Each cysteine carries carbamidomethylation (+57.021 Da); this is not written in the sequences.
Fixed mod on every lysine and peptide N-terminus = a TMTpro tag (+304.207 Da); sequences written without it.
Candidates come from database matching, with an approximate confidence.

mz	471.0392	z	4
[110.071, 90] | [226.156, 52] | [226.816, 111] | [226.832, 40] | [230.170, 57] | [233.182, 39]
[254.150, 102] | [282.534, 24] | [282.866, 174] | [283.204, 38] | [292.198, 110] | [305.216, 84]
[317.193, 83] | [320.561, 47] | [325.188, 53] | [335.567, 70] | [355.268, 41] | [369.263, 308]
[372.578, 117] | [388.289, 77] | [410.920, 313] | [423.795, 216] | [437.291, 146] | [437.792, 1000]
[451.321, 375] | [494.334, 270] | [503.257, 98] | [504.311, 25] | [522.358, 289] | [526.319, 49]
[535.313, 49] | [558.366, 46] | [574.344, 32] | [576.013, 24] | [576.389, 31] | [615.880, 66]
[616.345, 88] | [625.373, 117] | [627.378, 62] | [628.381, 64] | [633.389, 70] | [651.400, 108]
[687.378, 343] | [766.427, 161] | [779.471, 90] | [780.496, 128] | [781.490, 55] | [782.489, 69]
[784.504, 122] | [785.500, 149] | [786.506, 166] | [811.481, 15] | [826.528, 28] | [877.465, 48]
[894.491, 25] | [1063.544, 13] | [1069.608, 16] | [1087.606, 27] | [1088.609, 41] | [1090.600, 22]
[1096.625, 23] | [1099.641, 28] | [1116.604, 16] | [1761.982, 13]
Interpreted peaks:
110.071,H immonium
292.198,b2^3
305.216,whole tag
369.263,b1^2
372.578,b4^3
410.920,b5^3
437.792,b2^2
451.321,y1
494.334,b3^2
522.358,y2
558.366,b4^2
615.880,b5^2
633.389,y3-H2O
651.400,y3
766.427,y4
877.465,y5-NH3
894.491,y5
Peptide candidates:
1) KHLQDEAK - 99%
PTMs: only the fixed ones
Formula: C65[13C]21H144N16[15N]6O23
Calculated monoisotopic mass: 1880.1301 Da
Precursor mass error: -1.3 ppm
Backbone bonds with an ion: 7 of 7
Measured neutral mass: 1880.128 Da
Order not shown by the fragments: none

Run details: Proteins were proteolysed with trypsin. Spectra were acquired on Orbitrap Fusion Lumos.